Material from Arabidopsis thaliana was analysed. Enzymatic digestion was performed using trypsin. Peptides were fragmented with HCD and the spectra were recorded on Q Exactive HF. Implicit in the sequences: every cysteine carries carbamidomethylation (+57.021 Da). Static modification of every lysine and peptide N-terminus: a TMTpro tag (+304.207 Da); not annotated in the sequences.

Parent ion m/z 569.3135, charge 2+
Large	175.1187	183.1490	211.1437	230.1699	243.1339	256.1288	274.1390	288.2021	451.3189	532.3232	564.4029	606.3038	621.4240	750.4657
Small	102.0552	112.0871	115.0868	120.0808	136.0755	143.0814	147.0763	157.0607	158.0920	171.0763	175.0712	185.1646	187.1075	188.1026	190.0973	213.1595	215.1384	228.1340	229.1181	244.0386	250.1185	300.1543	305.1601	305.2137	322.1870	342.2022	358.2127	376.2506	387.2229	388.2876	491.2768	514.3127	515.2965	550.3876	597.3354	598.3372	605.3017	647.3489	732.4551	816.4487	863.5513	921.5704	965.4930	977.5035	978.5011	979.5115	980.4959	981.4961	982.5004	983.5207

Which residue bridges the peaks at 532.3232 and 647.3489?
The residue mass of aspartate (D) is 115.0269, which matches the gap of 115.0257.

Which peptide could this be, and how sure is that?
ADDPLFR
Assignment confidence: 0.95

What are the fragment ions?
112.09	imm(R-NH3)
120.08	imm(F)
158.09	y1-NH3
175.12	y1
305.16	y2-NH3
305.21	tag ion
322.19	y2
358.21	int(PLF)
376.25	b1
491.28	b2
514.31	y4-H2O
515.30	y4-NH3
532.32	y4
606.30	b3
647.35	y5

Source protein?
Proteasome subunit alpha type-6-B (PAA2, O81147), residues 222 to 228; it is shared, with other genes numbering 1.

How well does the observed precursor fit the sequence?
theoretical_mz=569.3148; error=-2.3 ppm.

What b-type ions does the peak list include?
b1, b2 and b3.